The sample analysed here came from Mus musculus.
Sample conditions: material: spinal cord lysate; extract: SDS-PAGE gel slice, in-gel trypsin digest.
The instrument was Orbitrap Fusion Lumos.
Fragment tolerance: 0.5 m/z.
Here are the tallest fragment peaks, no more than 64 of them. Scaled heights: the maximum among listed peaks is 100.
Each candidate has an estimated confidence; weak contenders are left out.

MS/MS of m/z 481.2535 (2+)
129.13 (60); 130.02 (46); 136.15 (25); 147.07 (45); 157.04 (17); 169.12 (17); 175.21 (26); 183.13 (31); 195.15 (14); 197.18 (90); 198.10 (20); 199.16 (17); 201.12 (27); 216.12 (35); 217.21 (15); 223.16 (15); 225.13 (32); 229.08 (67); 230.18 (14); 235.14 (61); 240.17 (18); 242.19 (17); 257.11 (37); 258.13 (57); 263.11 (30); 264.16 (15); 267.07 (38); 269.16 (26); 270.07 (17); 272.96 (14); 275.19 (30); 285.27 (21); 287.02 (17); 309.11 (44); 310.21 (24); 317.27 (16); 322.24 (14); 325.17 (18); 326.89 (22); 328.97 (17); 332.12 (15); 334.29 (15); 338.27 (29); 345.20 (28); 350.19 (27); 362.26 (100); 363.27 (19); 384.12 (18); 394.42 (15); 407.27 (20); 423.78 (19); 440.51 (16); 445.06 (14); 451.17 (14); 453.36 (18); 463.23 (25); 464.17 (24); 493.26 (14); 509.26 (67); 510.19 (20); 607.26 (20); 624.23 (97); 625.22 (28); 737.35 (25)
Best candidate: [Ammonia-loss]-QLLDFSQK 99%
Mods: ammonia loss on the N-terminus
Molecular formula: C44H68N10O14
Calculated monoisotopic mass: 960.4916 Da
Precursor mass error: +0.8 ppm
Bond coverage: 6 of 7
Source protein: Exportin-1 (Xpo1, Q6P5F9)
Protein positions: 15-22
Observed mass: 960.492 Da
Residues whose order the peaks leave open: Q1-L2
Labelled peaks:
129.13: y1-H2O+
147.07: y1+
197.18: a2+
225.13: b2+
257.11: y2-H2O+
275.19: y2+
338.27: b3+
345.20: y3-NH3+
362.26: y3+
363.27: y3+ M+1
509.26: y4+
510.19: y4+ M+1
607.26: y5-NH3+
624.23: y5+
625.22: y5+ M+1
737.35: y6+